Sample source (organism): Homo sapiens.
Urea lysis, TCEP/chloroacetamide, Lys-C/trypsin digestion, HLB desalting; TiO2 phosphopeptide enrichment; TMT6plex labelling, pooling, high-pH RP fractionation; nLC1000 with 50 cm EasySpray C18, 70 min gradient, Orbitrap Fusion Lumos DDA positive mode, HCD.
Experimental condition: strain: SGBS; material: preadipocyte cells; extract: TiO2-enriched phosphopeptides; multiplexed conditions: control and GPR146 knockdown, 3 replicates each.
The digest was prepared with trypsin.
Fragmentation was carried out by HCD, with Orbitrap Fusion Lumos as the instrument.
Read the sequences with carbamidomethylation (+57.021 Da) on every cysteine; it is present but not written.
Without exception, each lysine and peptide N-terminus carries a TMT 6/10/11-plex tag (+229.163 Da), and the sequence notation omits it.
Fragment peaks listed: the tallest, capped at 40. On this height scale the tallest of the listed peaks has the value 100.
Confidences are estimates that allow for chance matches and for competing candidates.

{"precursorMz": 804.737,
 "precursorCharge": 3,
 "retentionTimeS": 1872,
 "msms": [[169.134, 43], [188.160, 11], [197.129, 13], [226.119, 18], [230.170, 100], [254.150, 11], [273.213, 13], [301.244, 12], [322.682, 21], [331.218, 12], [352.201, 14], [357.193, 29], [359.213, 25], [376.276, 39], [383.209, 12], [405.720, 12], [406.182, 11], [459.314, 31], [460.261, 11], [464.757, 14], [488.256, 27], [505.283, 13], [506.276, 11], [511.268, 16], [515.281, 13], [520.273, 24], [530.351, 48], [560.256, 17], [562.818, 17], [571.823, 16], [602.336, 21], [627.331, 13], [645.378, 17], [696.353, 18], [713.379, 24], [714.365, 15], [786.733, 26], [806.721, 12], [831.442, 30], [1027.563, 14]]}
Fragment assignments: 376.276 is y1 +K, 359.213 is b1 +E, 488.256 is b2 +E, 322.682 is b3^2 +R, 406.182 is b4^2 +S[Phospho], 459.314 is y2-CH4SO, 530.351 is y3-CH4SO, 645.378 is y4-CH4SO, 831.442 is y6-CH4SO, 1027.563 is y8-CH4SO, 627.331 is b3-NH3, 713.379 is b4-H3PO4, 357.193 is b4-H3PO4^2, 405.720 is b5-H3PO4^2, 520.273 is b7-H3PO4^2, 560.256 is b7-H2O^2, 331.218 is a1, 460.261 is a2, 254.150 is int PVG, 230.170 is whole tag
Possible peptides:
1) EERS[Phospho]PQTLAPVGEDAM[Oxidation]K - fairly high, 90%
PTMs: phosphorylation on S4 and oxidation on M16
Chemical formula: C93[13C]8H169N24[15N]2O37PS
Monoisotopic mass: 2411.1809 Da
Explained intensity: 61%
Species: Homo sapiens
Measured neutral mass: 2411.189 Da